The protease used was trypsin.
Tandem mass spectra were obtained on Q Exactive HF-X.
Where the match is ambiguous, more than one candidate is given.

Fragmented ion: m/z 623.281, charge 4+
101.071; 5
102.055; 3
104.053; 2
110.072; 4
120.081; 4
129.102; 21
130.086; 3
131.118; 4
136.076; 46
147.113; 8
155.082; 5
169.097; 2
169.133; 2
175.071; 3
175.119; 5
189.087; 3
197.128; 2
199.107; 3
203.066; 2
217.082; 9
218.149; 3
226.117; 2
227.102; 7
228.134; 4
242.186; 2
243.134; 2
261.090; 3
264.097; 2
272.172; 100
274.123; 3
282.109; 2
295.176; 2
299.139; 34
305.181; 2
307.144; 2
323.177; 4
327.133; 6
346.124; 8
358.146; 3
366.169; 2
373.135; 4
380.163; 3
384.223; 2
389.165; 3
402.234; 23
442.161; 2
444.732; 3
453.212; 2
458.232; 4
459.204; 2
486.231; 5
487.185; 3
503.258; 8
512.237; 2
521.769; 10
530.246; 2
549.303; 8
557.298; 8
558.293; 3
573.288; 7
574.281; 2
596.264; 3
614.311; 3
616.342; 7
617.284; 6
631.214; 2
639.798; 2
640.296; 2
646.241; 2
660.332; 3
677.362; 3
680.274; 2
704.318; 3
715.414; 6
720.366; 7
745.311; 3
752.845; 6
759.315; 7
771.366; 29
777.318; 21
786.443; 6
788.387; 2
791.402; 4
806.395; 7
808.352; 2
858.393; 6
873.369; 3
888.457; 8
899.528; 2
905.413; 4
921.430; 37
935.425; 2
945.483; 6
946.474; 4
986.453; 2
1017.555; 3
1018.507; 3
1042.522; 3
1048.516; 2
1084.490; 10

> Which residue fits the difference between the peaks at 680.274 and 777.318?
The spacing comes out at 97.044. That corresponds to proline (P), residue mass 97.053.

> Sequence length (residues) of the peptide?
Peptide length = 21 residues.

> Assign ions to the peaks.
Q immonium 101.071, E immonium 102.055, M immonium 104.053, H immonium 110.072, y1-H2O 129.102, y1-NH3 130.086, Y immonium 136.076, y1 147.113, b2 274.123, PEM internal 358.146, b6^2 380.163, y7^2 389.165, y8^2 453.212, b4 459.204, PEME internal 487.185, y10^2 574.281, b5 596.264, PNC(cam)GSD internal 631.214, y11^2 639.798, y11^2 iso1 640.296, y6 680.274, y12^2 704.318, y13^2 752.845, b6 759.315, y7 777.318, y14-NH3^2 808.352, b7 858.393, y8 905.413, b8 986.453, y9 1018.507

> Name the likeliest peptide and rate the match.
1) LC(cam)ANHYVQPEMELKPNC(cam)GSDK: 0.90
Probable co-eluting peptide: DSPGPAYAVDPR [z=2] - y1 175.119, b2 203.066, y2 272.172, y6 720.366, y7 791.402, y8 888.457, y9 945.483